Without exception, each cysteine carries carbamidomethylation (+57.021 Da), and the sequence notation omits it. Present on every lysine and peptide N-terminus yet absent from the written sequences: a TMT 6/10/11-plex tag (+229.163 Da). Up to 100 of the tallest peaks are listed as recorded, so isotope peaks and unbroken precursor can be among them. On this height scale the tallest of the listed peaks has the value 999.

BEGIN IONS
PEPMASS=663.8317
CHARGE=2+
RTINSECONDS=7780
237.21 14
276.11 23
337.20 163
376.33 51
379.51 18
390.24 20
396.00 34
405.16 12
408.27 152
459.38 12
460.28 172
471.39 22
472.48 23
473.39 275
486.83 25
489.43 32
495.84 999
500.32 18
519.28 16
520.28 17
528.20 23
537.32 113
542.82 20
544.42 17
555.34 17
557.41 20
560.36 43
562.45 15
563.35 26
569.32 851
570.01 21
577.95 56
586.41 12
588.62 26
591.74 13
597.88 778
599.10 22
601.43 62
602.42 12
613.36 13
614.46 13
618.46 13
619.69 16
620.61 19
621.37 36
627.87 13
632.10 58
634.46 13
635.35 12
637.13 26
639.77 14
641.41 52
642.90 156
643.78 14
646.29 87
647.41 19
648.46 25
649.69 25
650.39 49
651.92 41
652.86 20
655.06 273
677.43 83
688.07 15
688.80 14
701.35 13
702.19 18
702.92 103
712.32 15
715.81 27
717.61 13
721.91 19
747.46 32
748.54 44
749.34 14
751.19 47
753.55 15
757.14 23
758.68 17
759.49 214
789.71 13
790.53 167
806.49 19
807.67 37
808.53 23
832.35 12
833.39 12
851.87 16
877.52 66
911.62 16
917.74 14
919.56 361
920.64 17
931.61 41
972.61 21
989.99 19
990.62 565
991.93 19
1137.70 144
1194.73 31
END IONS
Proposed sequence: STCVLEAFGN 0.99
Modified residues: only the fixed ones
Calculated mass: 1325.6488 Da
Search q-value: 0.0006
Source protein: Unconventional myosin-Ig (MYO1G, B0I1T2)
Location: 141-150
Observed mass: 1325.649 Da
Specificity: one end was not made by the enzyme
Stretches of unproven order: S1-V4
Matched peaks: 337.20 -> y3; 408.27 -> y4; 537.32 -> y5; 560.36 -> b3-H2O; 650.39 -> y6; 655.06 -> prec-H2O++; 677.43 -> b4; 790.53 -> b5; 919.56 -> b6; 920.64 -> b6 isotope; 972.61 -> b7-H2O; 990.62 -> b7; 1137.70 -> b8; 1194.73 -> b9

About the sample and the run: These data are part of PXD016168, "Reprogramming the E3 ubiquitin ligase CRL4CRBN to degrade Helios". Taxonomy: Homo sapiens. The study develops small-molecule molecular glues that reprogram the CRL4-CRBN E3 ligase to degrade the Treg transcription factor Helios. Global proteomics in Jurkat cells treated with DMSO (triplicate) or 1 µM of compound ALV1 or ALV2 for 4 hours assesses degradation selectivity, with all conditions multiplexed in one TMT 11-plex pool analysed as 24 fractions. Proteins were cut into peptides with trypsin. Instrument and fragmentation method: Orbitrap Fusion Lumos, CID. Fragment masses are of low resolution, good to about 0.5 m/z.